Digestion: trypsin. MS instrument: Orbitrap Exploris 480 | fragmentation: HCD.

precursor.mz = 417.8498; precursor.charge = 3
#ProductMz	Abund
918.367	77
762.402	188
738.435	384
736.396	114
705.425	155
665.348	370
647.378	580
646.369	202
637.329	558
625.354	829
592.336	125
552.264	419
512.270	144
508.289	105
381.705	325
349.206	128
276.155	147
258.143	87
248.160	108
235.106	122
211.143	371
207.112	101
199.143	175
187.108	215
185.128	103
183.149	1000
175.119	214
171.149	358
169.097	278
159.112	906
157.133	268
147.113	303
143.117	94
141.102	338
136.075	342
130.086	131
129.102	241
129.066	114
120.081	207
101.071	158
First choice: YAVDFDGDGHR [90%]
Mods: none
Molecular formula: C54H74N16O19
Mass error: -3.2 ppm
Backbone bonds with an ion: 3 of 10
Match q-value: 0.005
Measured neutral mass: 1250.528 Da
Residues whose order the peaks leave open: Y1-A2, D4-H10
Labelled peaks: 136.075 immonium Y | 175.119 y1+ | 120.081 immonium F | 235.106 b2+ | 207.112 a2+ | 918.367 y8+
Probably co-isolated: PILYTTK [z=2] - 147.113 y1+ | 211.143 b2+ | 248.160 y2+ | 349.206 y3+ | 512.270 y4+ | 625.354 y5+ | 738.435 y6+